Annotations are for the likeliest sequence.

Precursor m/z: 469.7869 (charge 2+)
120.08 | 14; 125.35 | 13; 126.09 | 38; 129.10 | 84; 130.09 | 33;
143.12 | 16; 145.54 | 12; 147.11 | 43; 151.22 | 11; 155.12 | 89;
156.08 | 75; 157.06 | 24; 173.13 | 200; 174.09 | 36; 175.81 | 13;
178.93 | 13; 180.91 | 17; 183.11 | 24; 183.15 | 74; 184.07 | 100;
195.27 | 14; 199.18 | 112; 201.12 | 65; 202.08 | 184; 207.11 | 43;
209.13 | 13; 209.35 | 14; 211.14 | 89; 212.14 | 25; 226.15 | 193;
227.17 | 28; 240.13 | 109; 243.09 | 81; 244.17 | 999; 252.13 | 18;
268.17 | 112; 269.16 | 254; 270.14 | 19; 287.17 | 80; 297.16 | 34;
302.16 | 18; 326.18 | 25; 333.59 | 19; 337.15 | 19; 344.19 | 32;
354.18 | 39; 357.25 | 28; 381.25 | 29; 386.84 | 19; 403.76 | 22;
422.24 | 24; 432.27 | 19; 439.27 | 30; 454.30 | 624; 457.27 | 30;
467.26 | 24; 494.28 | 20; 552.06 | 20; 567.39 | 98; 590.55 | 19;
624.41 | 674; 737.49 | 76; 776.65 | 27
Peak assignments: 129.10: y1-H2O+; 130.09: y1-NH3+; 147.11: y1+; 173.13: SL-CO internal; 174.09: a3+; 183.11: SL-H2O internal; 183.15: IP-CO internal; 184.07: b3-H2O+; 201.12: SL internal; 202.08: b3+; 211.14: IP internal; 226.15: y2-H2O+; 244.17: y2+; 268.17: GIP internal; 297.16: b4-H2O+; 354.18: b5-H2O+; 357.25: y3+; 381.25: LGIP internal; 403.76: y8-H2O++; 432.27: y9-H2O++; 454.30: y4+; 467.26: b6-H2O+; 567.39: y5+; 624.41: y6+; 737.49: y7+
Peptide call: GGSLGIPLPK - 99%
Elemental formula: C43H75N11O12; Cleavages seen: 7 of 9; Protein's organism: Candidatus Thiodictyon; Neutral mass: 937.559 Da; Residues the ladder does not order: G1-S3

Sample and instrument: This sample is of Candidatus Thiodictyon syntrophicum str. Cad16 origin. The digestion used trypsin. Measured on Q Exactive (HCD).